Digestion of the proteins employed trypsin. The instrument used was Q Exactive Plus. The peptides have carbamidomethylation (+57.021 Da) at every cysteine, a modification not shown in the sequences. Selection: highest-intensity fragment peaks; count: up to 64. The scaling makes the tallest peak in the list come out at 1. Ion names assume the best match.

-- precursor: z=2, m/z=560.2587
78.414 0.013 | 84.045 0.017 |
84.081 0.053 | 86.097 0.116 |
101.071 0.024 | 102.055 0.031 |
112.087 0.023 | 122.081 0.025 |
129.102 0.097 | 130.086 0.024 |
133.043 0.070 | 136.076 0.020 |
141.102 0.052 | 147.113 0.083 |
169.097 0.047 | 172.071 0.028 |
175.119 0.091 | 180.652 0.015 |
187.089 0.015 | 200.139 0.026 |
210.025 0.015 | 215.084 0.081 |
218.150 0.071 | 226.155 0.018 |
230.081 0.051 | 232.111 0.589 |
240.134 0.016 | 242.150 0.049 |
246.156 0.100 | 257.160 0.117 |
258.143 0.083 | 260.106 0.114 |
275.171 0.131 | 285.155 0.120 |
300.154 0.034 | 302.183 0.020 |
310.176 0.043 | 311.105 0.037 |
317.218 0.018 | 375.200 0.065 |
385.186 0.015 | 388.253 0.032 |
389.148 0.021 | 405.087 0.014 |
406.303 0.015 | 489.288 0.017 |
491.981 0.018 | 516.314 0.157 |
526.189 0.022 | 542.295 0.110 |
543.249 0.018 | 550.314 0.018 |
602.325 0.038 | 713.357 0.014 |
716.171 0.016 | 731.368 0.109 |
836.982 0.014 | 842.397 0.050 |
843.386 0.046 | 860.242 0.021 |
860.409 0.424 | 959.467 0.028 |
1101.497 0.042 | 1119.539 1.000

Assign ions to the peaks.
| m/z | ion |
|---|---|
| 84.05 | imm. E-H2O |
| 84.08 | imm. K-NH3 |
| 102.06 | imm. E |
| 129.10 | y1-H2O |
| 130.09 | y1-NH3 |
| 133.04 | a1 |
| 147.11 | y1 |
| 200.14 | y2-H2O |
| 218.15 | y2 |
| 232.11 | a2 |
| 260.11 | b2 |
| 317.22 | y3 |
| 385.19 | NNGV internal |
| 389.15 | b3 |
| 602.33 | y6 |
| 713.36 | y7-H2O |
| 731.37 | y7 |
| 842.40 | y8-H2O |
| 843.39 | y8-NH3 |
| 860.41 | y8 |

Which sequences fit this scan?
CVEENNGVAK
Confidence: 99%

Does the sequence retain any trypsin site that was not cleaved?
The peptide contains none.

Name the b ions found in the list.
b2 and b3.